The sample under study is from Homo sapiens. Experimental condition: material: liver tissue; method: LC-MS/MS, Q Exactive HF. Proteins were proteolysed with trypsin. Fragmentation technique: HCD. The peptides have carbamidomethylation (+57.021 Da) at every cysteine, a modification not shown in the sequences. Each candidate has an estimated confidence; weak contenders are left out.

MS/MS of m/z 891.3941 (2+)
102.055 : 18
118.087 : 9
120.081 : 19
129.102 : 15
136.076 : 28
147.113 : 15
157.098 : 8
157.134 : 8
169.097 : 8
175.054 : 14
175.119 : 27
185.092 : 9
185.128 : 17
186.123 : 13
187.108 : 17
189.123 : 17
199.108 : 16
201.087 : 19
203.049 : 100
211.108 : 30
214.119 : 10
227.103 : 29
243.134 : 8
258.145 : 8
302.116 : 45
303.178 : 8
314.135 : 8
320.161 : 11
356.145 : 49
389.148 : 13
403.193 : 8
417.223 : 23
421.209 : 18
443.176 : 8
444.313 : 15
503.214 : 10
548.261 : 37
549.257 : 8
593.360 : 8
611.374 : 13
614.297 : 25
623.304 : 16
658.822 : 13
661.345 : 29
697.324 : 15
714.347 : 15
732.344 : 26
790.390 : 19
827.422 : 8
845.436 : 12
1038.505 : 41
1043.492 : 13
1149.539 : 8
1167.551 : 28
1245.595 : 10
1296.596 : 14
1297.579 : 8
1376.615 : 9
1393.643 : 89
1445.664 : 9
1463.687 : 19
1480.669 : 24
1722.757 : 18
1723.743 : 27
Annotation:
m/z 203.049: b1
m/z 1393.643: y11
m/z 356.145: int. PEE
m/z 302.116: b2
m/z 1038.505: y8
m/z 548.261: y4
m/z 227.103: int. PE
m/z 661.345: y5
m/z 1167.551: y9
m/z 175.119: y1
m/z 1480.669: y12
m/z 417.223: y3
m/z 790.390: y6
m/z 120.081: imm F
m/z 102.055: imm E
m/z 187.108: int. VS
m/z 199.108: int. PE-CO
m/z 697.324: y11²⁺
m/z 175.054: a1
m/z 1296.596: y10
m/z 389.148: b3
m/z 503.214: int. PEEF
m/z 185.092: int. SP
m/z 1376.615: y11-NH3
m/z 157.098: int. SP-CO
m/z 1149.539: y9-H2O
m/z 314.135: int. SPE
m/z 443.176: int. SPEE
m/z 243.134: int. EI
m/z 169.097: int. VS-H2O
m/z 303.178: y2
Match: (+42.01)-CVSPEEFTEIMNQR (almost certain)
Elemental formula: C74H116N20O27S2 | Theoretical neutral mass: 1780.7760 Da | Bonds covered: 12 of 13 | From protein: Hydroxymethylglutaryl-CoA synthase, mitochondrial (HMGCS2, P54868) | Position in protein: 454-467 | Organism: Homo sapiens | Precursor neutral mass: 1780.774 Da | Order not shown by the fragments: F7-T8